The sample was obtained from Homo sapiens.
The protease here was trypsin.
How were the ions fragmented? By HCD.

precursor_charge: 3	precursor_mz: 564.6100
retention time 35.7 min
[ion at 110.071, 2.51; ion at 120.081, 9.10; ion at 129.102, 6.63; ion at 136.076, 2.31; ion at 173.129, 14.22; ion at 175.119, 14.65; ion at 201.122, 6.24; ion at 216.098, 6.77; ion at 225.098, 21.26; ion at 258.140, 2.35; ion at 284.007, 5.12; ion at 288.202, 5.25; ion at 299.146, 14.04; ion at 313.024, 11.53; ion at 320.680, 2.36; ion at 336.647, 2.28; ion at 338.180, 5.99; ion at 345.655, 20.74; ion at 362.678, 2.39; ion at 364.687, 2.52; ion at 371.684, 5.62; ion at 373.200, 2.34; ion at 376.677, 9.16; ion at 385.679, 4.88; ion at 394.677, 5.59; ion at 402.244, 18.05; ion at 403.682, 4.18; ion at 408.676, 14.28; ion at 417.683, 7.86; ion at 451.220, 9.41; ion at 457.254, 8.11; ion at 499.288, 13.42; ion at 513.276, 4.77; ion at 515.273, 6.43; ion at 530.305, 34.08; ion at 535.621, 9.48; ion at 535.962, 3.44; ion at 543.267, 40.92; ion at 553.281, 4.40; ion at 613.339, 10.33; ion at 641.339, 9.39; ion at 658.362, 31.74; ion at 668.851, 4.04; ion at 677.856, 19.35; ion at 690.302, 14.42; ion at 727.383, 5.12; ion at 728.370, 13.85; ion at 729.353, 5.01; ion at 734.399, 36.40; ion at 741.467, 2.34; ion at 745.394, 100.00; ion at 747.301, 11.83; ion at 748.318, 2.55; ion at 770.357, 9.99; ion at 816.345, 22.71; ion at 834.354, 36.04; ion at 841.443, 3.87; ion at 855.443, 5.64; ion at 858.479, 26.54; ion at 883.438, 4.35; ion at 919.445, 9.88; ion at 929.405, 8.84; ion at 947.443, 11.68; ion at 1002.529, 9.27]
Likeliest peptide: (+43.01)-N(+0.98)RPFMGSISQQNIR 90%
Theoretical neutral mass: 1690.8209 Da
Matched intensity: 59%
Bonds covered: 8 of 13
Source protein: PIH1 domain-containing protein 1 (PIH1D1, Q9NWS0)
Neutral mass: 1690.808 Da
Order not shown by the fragments: N1-M5, G6-S7
Ions assigned:
  120.081 Imm-F
  173.129 internal SI-CO
  175.119 y1
  201.122 internal SI
  216.098 internal SQ
  288.202 y2
  336.647 b5-H2O++
  345.655 b5++
  364.687 y6-NH3++
  373.200 y6++
  402.244 y3
  408.676 b7-H2O++
  417.683 b7++
  513.276 y4-NH3
  530.305 y4
  641.339 y5-NH3
  658.362 y5
  690.302 b5
  727.383 y6-H2O
  728.370 y6-NH3
  745.394 y6
  816.345 b7-H2O
  834.354 b7
  841.443 y7-NH3
  858.479 y7
  919.445 a8
  947.443 b8
  1002.529 y9